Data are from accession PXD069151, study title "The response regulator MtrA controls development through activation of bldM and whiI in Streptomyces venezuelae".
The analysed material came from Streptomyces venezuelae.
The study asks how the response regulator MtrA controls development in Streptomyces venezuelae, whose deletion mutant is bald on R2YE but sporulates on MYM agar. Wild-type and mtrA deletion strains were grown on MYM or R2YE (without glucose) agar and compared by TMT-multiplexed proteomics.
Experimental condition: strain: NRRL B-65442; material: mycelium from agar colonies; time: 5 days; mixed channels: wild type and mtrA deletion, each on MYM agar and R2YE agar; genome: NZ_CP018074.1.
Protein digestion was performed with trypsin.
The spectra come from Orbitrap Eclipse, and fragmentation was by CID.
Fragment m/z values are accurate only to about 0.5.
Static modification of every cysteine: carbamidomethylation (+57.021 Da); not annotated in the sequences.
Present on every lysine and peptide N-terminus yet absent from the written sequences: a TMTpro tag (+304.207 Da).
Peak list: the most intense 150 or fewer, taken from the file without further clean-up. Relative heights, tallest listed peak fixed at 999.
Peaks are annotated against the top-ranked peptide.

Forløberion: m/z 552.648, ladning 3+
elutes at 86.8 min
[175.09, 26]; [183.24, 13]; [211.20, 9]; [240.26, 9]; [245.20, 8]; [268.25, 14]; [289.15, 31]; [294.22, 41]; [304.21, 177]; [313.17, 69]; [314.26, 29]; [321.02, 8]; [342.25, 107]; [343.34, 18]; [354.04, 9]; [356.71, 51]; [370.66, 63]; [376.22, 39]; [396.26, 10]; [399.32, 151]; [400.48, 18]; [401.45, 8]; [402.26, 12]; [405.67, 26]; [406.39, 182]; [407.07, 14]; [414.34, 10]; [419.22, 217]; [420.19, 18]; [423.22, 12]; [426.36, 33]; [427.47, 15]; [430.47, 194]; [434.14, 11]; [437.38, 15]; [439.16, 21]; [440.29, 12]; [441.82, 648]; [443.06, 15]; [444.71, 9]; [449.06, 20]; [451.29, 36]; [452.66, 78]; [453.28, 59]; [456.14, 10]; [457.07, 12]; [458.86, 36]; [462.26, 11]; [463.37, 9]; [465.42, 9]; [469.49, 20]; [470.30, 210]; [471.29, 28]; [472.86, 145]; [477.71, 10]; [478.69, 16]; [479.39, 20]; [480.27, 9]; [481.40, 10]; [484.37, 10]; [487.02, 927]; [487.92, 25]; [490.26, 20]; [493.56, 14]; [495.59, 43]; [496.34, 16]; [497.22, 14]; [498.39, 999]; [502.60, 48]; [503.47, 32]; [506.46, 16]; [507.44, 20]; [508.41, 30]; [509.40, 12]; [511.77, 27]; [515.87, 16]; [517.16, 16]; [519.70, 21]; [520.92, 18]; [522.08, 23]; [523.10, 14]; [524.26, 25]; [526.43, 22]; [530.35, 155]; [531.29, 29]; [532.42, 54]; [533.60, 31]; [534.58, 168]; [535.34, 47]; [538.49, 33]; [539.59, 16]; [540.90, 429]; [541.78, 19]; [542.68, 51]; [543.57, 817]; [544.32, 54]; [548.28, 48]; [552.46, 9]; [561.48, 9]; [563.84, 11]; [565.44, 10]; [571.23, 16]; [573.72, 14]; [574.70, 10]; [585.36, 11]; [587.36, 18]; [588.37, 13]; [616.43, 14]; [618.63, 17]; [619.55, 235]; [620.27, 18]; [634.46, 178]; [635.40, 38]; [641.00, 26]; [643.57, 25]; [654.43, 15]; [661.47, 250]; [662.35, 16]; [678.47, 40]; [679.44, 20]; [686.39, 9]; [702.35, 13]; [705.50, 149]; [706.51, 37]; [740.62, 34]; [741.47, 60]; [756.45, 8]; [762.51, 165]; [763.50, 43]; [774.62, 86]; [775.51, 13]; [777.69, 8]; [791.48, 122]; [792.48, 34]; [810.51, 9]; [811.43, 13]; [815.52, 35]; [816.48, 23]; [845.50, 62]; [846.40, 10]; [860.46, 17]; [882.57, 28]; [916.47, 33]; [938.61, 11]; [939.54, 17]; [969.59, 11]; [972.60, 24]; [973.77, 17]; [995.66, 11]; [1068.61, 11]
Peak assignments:
- 175.09: y1
- 304.21: y2
- 419.22: y3
- 548.28: y4
- 661.47: y5
- 774.62: y6
- 845.50: y7
- 916.47: y8
- 458.86: y8++
- 641.00: y12++
- 376.22: b1
- 530.35: b3
- 740.62: b5
- 406.39: b6++
- 882.57: b7
- 441.82: b7++
- 498.39: b8++
- 619.55: b10++
- 420.19: y3 iso1
- 662.35: y5 iso1
- 775.51: y6 iso1
- 846.40: y7 iso1
Leading candidate: APGPIAALLEDER
How sure: 90%
Calculated mass: 1654.9215 Da | Bond coverage: 10 of 12 | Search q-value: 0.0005 | Protein's organism: Streptomyces venezuelae | Neutral mass: 1654.922 Da | Order not fixed by the main ion series: P2-G3, P4-I5